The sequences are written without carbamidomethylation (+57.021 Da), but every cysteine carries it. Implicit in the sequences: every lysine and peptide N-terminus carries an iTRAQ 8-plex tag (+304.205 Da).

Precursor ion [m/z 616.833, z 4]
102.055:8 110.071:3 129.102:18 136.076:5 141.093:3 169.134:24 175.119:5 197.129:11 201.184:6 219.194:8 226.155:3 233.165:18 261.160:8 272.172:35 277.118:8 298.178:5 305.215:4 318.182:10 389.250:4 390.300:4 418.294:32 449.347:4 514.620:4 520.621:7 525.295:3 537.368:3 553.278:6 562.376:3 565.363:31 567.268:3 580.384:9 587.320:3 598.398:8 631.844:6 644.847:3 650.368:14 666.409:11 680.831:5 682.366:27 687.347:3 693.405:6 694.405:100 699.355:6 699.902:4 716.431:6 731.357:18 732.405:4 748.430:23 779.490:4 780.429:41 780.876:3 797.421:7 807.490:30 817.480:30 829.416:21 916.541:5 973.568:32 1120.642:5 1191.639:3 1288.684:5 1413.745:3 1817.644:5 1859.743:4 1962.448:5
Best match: LFELPVTNLM(ox)DKS(ph)PR
Assignment confidence: 99%
Lower-ranked matches: none close
Modified residues: oxidation on M10 and phosphorylation on S13
Formula: C93[13C]14H179N26[15N]2O33PS
Calculated mass: 2463.3058 Da
Bond coverage: 9 of 14
Order taken from the database: P5-V6, N8-L9, M10-S13
Ions assigned: 102.055 (imm E), 169.134 (int. PV-28), 175.119 (y1), 197.129 (int. PV), 272.172 (y2), 277.118 (int. FE), 298.178 (int. PVT), 305.215 (cleaved tag), 390.300 (a1), 418.294 (b1), 525.295 (int. PVTNL), 537.368 (a2), 553.278 (y11^3+), 565.363 (b2), 567.268 (y6^2+), 631.844 (y8-98^2+), 666.409 (a3), 680.831 (y8^2+), 682.366 (y9-98^2+), 694.405 (b3), 699.355 (y9-64^2+), 731.357 (y9^2+), 779.490 (a4), 780.429 (y11-98^2+), 797.421 (y11-64^2+), 807.490 (b4), 829.416 (y11^2+)

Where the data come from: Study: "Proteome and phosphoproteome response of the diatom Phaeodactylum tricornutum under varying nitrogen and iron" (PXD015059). The sample material stems from Phaeodactylum tricornutum. Recorded for this sample: material: cells; fraction: fraction 2. The experiment used LTQ Orbitrap Velos as its mass spectrometer.